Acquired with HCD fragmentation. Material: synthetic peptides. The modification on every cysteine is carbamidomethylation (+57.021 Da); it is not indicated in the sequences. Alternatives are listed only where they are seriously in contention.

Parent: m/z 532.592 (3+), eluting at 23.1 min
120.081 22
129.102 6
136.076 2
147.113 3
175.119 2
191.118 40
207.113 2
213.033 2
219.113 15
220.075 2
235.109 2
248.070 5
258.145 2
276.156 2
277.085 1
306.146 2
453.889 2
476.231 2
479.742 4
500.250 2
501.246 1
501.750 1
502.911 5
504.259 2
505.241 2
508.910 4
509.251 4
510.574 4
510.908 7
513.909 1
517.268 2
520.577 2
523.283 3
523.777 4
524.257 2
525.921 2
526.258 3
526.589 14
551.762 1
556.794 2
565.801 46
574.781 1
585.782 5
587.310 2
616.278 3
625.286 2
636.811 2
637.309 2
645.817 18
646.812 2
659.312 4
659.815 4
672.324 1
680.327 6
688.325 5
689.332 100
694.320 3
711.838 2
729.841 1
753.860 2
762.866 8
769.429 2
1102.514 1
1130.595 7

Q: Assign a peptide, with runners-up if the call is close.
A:
#1 AFSCPTYLRSHEK - 0.99

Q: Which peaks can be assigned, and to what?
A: 147.113 -> y1+ | 276.156 -> y2+ | 207.113 -> y3++ | 500.250 -> y4+ | 769.429 -> y6+ | 1130.595 -> y9+ | 565.801 -> y9++ | 645.817 -> y10++ | 689.332 -> y11++ | 762.866 -> y12++ | 508.910 -> y12+++ | 219.113 -> b2+ | 306.146 -> b3+ | 129.102 -> y1-H2O+ | 258.145 -> y2-H2O+ | 556.794 -> y9-H2O++ | 636.811 -> y10-H2O++ | 637.309 -> y10-NH3++ | 680.327 -> y11-H2O++ | 753.860 -> y12-H2O++ | 191.118 -> a2+ | 526.589 -> precursor-H2O+++ | 220.075 -> int(SC-CO) | 235.109 -> int(FS) | 248.070 -> int(SC) | 120.081 -> Imm-F | 136.076 -> Imm-Y